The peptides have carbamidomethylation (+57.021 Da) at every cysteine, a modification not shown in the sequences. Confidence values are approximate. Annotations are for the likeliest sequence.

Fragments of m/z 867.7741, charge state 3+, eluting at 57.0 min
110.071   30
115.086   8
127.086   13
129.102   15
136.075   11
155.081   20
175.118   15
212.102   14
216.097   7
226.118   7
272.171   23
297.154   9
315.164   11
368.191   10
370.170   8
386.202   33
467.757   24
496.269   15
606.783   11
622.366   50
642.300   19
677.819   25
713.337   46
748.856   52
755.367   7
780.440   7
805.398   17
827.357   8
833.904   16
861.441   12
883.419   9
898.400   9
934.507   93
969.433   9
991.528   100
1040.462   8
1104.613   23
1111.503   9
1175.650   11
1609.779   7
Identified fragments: none made
What it could be: no confident match

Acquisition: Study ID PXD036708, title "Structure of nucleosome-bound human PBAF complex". The sample was obtained from Homo sapiens. Structural study of the recombinant 13-subunit human PBAF chromatin remodeling complex bound to an in vitro acetylated nucleosome in the ADP-BeF3 state. Cross-linking mass spectrometry of the PBAF-nucleosome complex supported cryo-EM model building; the three runs are repeat injections of one cross-linked sample. Sample details: strain: Expi293F; material: purified recombinant PBAF complex bound to acetylated nucleosome; treatment: DSS cross-linking with ADP-BeF3. Enzyme used for proteolysis: trypsin. Fragment spectra were generated by HCD and measured on Q Exactive.